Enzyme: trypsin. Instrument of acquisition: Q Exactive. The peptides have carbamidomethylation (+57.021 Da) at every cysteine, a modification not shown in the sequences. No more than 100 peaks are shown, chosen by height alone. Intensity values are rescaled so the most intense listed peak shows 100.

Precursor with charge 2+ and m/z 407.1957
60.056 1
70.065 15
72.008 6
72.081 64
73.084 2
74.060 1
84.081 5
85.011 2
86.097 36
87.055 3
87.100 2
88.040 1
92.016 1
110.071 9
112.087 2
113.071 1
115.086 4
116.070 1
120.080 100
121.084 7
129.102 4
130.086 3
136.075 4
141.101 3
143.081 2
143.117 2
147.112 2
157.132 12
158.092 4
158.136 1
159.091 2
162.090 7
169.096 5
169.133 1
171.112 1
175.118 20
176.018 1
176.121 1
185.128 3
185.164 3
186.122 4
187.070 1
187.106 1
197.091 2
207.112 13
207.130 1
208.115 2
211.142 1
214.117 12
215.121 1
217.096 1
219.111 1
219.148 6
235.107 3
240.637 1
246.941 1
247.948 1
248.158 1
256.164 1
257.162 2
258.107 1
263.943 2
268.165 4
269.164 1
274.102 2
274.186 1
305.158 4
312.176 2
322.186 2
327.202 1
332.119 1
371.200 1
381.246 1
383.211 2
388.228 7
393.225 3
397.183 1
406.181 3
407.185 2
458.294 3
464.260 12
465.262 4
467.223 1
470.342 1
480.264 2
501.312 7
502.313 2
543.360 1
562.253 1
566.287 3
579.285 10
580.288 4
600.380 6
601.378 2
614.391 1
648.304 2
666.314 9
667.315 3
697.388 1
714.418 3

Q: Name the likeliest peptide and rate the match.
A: FSDAAFR 99%

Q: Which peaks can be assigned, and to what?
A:
m/z 88.040: imm D
m/z 112.087: imm R-NH3
m/z 120.080: imm F
m/z 121.084: imm F iso1
m/z 158.092: y1-NH3
m/z 175.118: y1
m/z 176.121: y1 iso1
m/z 207.112: a2
m/z 208.115: a2 iso1
m/z 217.096: b2-H2O
m/z 235.107: b2
m/z 258.107: int DAA
m/z 274.102: int SDA
m/z 305.158: y2-NH3
m/z 322.186: y2
m/z 332.119: b3-H2O
m/z 393.225: y3
m/z 464.260: y4
m/z 465.262: y4 iso1
m/z 579.285: y5
m/z 580.288: y5 iso1
m/z 648.304: y6-H2O
m/z 666.314: y6
m/z 667.315: y6 iso1
Likely interfering peptide: VNVLNVR/2 at m/z 407.25, with b2 214.117, y2 274.186, y3 388.228, y4 501.312, y5 600.380, y6 714.418